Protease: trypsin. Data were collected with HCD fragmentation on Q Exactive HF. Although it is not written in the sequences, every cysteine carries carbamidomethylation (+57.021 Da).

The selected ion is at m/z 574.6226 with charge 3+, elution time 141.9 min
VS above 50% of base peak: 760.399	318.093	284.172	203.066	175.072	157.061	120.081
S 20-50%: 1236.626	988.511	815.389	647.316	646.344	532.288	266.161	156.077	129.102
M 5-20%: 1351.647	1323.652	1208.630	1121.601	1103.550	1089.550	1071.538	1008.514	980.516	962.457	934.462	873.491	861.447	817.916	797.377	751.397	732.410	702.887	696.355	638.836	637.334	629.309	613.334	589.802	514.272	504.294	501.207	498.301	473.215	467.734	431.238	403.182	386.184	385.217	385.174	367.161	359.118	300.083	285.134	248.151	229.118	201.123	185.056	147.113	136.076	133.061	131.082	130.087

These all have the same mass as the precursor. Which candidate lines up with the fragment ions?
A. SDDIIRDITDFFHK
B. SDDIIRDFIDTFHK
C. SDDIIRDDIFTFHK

(B)

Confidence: 99%
Annotated peaks: imm(F) = 120.081 | b2 = 203.066 | a2 = 175.072 | y2 = 284.172 | y6 = 760.399 | b3 = 318.093 | y5 = 647.316 | y2-H2O = 266.161 | y4 = 532.288 | y10²⁺ = 646.344 | b7 = 815.389 | y1-H2O = 129.102 | y11²⁺ = 702.887 | DI-CO internal = 201.123 | y1 = 147.113 | y13²⁺ = 817.916 | b8 = 962.457 | y1-NH3 = 130.087 | a8 = 934.462 | y3 = 431.238 | FH internal = 285.134 | DTFH internal = 501.207 | y12-H2O²⁺ = 751.397 | b3-H2O = 300.083 | IRD internal = 385.217 | TFH internal = 386.184 | y4-H2O = 514.272 | DI internal = 229.118 | DIIR internal = 498.301 | b7-H2O = 797.377 | b8-NH3²⁺ = 473.215 | b2-H2O = 185.056 | y5-H2O = 629.309 | y10-H2O²⁺ = 637.334 | y9²⁺ = 589.802